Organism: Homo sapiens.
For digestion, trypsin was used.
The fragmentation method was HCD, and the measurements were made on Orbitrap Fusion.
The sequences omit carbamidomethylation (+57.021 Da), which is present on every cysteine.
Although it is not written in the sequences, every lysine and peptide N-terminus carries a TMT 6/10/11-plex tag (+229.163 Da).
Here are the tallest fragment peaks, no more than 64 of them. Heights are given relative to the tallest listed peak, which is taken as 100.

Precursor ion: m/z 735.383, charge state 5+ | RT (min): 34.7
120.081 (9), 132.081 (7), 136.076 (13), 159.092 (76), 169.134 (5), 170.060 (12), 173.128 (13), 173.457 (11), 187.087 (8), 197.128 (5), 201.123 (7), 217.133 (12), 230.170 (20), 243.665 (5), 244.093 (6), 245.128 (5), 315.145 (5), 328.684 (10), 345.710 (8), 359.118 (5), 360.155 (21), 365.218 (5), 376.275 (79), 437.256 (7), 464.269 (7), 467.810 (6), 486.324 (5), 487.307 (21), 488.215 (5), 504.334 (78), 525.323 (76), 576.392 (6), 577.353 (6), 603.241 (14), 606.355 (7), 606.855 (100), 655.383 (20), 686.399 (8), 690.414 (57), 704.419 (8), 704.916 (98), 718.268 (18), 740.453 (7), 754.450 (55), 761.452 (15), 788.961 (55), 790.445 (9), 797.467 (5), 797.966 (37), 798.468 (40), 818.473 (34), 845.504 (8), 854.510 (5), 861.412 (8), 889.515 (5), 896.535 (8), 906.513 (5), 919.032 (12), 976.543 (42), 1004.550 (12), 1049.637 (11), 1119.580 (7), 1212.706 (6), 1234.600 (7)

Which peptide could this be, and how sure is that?
SFIKDYPVVSIEDPFDQDDWGAWQK [firm]

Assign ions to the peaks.
376.275: y1, 504.334: y2, 690.414: y3, 345.710: y3^2, 761.452: y4, 818.473: y5, 1004.550: y6, 1119.580: y7, 1234.600: y8, 861.412: y12^2, 464.269: b2, 577.353: b3, 467.810: b4^2, 1049.637: b5, 525.323: b5^2, 1212.706: b6, 606.855: b6^2, 655.383: b7^2, 704.916: b8^2, 754.450: b9^2, 797.966: b10^2, 854.510: b11^2, 919.032: b12^2, 976.543: b13^2, 486.324: y2-H2O, 487.307: y2-NH3, 788.961: b10-H2O^2, 845.504: b11-H2O^2, 169.134: int PV-CO, 173.128: int SI-CO, 197.128: int PV, 201.123: int SI, 217.133: int PF-CO, 244.093: int DQ, 245.128: int PF, 315.145: int WQ, 359.118: int DQD, 360.155: int DPF, 488.215: int PFDQ, 603.241: int PFDQD, 718.268: int PFDQDD, 120.081: immonium F, 136.076: immonium Y, 159.092: immonium W, 230.170: cleaved tag, 798.468: b10^2 13C

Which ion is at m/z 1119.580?
Peak m/z 1119.580 -> y7: the last 7 residues (DWGAWQK), charge 1+.

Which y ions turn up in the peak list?
y1, y2, y3, y4, y5, y6, y7, y8 and y12.